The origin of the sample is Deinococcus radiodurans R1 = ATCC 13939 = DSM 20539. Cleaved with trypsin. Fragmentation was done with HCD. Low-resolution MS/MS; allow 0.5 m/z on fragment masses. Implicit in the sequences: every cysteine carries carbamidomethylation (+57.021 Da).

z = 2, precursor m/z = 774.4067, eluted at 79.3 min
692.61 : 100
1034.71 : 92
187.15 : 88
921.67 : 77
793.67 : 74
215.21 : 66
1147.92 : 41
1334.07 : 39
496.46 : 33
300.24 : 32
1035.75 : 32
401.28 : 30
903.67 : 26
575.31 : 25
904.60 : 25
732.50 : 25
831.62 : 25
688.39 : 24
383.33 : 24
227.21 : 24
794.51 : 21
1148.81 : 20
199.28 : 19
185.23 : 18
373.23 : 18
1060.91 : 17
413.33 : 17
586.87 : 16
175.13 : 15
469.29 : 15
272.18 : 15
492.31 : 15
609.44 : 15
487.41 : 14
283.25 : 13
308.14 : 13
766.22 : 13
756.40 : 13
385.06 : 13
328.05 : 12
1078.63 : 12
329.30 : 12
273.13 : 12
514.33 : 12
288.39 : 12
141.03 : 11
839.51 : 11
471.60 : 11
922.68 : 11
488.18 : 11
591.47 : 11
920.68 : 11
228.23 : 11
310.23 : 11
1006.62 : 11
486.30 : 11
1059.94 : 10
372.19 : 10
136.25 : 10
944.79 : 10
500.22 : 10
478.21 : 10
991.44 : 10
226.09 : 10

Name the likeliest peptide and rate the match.
TLGELLQTPEYAGR
Certainty: almost certain, 99%

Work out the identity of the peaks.
692.61 is y6 | 1034.71 is y9 | 187.15 is a2 | 921.67 is y8 | 793.67 is y7 | 215.21 is b2 | 1147.92 is y10 | 1334.07 is y12 | 496.46 is b5-H2O | 1035.75 is y9+i | 401.28 is b4 | 903.67 is y8-H2O | 383.33 is b4-H2O | 794.51 is y7+i | 1148.81 is y10+i | 175.13 is y1 | 272.18 is b3 | 609.44 is b6-H2O | 514.33 is b5 | 922.68 is y8+i | 136.25 is Imm-Y

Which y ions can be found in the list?
y1, y6, y7, y8, y9, y10 and y12.

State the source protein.
Magnesium protoporphyrin chelatase, putative (DR_2594, Q9RRA0), residues 13 to 26.

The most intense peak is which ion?
The ion at m/z 692.61 is y6, corresponding to the last 6 residues (PEYAGR), charge 1+.

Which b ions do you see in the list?
b2, b3, b4 and b5.